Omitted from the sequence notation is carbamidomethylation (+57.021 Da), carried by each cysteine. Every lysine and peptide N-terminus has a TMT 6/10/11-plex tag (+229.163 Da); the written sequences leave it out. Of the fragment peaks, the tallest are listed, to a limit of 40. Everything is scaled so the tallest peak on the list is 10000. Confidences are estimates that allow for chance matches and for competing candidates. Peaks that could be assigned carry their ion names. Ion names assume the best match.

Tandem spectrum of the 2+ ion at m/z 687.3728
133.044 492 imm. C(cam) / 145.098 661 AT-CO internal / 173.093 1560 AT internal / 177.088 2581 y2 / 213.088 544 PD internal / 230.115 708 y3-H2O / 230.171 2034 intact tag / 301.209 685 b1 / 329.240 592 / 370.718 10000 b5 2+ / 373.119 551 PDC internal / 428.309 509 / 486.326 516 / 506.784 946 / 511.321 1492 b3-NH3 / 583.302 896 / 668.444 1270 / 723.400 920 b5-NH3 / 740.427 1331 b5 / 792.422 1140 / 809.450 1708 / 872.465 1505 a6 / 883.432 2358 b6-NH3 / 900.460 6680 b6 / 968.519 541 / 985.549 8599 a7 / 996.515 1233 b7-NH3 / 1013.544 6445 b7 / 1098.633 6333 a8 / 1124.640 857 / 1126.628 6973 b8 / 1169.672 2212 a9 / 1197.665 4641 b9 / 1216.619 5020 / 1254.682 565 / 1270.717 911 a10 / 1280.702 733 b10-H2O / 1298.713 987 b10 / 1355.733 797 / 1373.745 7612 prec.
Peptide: AARPDCIIATG
Confidence in the match: secure, 99%
Modified residues: only the fixed ones
Chemical formula: C55[13C]4H101N16[15N]O18S
Monoisotopic mass: 1372.7336 Da
Share of listed intensity explained: 84%
Bond coverage: 7 of 10
Source protein: Malic enzyme (NADP) (maeB, Q0KCX7)
Position in protein: 315-325
Neutral mass: 1372.731 Da
Cleavage: one end was not made by the enzyme
Residues whose order the peaks leave open: A2-D5

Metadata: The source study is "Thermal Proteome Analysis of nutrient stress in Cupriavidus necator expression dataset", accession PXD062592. The sample derives from Cupriavidus necator H16. Sample details: strain: H16; material: cells. enzyme=trypsin. Instrument of acquisition: Q Exactive. Fragment peaks have been charge-reduced to 1+ wherever their charge could be determined.